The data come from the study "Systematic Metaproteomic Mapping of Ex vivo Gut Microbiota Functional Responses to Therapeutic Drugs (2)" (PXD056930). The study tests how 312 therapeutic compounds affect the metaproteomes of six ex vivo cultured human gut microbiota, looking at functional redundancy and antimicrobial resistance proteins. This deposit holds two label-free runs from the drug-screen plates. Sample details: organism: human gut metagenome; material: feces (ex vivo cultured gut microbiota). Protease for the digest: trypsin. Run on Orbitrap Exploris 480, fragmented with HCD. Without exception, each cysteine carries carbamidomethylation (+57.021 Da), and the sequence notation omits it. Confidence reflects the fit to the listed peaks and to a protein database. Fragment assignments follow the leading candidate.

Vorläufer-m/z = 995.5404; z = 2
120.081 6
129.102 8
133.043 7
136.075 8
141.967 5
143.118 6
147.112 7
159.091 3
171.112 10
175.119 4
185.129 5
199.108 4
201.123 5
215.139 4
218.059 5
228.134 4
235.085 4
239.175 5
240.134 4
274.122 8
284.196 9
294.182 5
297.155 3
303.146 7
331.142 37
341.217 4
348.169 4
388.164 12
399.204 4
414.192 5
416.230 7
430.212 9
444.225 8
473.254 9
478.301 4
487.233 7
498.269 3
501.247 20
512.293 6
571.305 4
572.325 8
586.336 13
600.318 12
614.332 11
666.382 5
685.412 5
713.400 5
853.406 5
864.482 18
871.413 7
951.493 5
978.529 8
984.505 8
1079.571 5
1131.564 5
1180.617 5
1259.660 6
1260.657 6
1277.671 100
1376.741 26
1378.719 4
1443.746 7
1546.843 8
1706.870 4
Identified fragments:
147.112	y1
294.182	y2
478.301	y4
666.382	y6
864.482	y8
978.529	y9
1079.571	y10
1180.617	y11
1277.671	y12
1376.741	y13
1546.843	y15
1706.870	y16
171.112	b2
284.196	b3
444.225	b4
501.247	b5
614.332	b6
713.400	b7
129.102	y1-H2O
1259.660	y12-H2O
143.118	a2
416.230	a4
473.254	a5
586.336	a6
185.129	int AI
199.108	int PT
218.059	int CG
274.122	int IC
331.142	int ICG
430.212	int CGIV
571.305	int PTSTAI
120.081	immonium F
133.043	immonium C(cam)
1260.657	y12-H2O isotope
First choice: GIICGIVPTTNPTSTAIFK
Reliability: secure, 99%
Modified residues: only the fixed ones
Mass error: +2.9 ppm
Matched intensity: 70%
Backbone bonds with an ion: 14 of 18
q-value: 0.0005
Termini: one end was not made by the enzyme